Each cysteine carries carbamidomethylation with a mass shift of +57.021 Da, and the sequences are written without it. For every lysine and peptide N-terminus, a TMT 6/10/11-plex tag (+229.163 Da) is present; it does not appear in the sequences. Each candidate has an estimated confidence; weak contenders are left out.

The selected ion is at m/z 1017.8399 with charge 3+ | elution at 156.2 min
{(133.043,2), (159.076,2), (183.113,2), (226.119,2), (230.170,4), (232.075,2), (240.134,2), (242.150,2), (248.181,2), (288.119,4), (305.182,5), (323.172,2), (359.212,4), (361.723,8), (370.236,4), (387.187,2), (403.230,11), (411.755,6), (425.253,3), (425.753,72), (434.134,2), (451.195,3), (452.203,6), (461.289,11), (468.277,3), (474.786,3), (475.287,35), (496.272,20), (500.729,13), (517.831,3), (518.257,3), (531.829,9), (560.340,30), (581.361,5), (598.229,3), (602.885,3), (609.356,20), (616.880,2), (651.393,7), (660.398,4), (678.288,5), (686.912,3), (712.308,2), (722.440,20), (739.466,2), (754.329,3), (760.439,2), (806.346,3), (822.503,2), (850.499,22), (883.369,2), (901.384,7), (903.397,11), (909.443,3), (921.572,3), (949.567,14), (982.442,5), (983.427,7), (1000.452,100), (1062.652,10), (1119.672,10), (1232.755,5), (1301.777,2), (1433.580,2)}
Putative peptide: EHILQVLGISAEVCASDPPQCDREV, 99%
Calculated monoisotopic mass: 3050.5004 Da
Precursor mass error: -0.8 ppm
Explained intensity: 91%
Backbone bonds with an ion: 18 of 24
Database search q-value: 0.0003
Source protein: Prostamide/prostaglandin F synthase (PRXL2B, Q8TBF2)
Organism: Homo sapiens
Neutral mass: 3050.498 Da
Peak identities:
1000.452: y8
425.753: b5++
475.287: b6++
560.340: b8++
850.499: b5
609.356: b3
722.440: b4
496.272: b2
949.567: b6
500.729: y8++
903.397: y7
403.230: y3
1119.672: b8
1062.652: b7
531.829: b7++
361.723: b4++
983.427: y8-NH3
651.393: b10-H2O++
901.384: y16-H2O++
452.203: y7++
678.288: y5
305.182: b3++
982.442: y8-H2O
581.361: a3
1232.755: b9
288.119: internal SAE
359.212: b1
230.170: tag ion
660.398: b10++
468.277: a2
921.572: a6
806.346: y6
754.329: internal PPQCDR
518.257: y4
598.229: internal PPQCD
686.912: b11-H2O++
159.076: internal SA
616.880: b9++
232.075: internal CA
323.172: internal PPQ
242.150: internal LQ
226.119: internal PQ
1301.777: b10-H2O
822.503: a5
760.439: b12++
1433.580: y12
434.134: internal CASD
133.043: immonium C(cam)
387.187: internal SAEV

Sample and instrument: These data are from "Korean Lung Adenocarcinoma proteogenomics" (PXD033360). Organism of origin: Homo sapiens. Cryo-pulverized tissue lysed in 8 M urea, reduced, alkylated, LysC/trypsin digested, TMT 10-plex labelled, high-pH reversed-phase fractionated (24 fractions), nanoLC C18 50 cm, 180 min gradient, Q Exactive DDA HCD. Digestion protease: trypsin. The peptide ions were fragmented by HCD; the mass spectrometer was Q Exactive.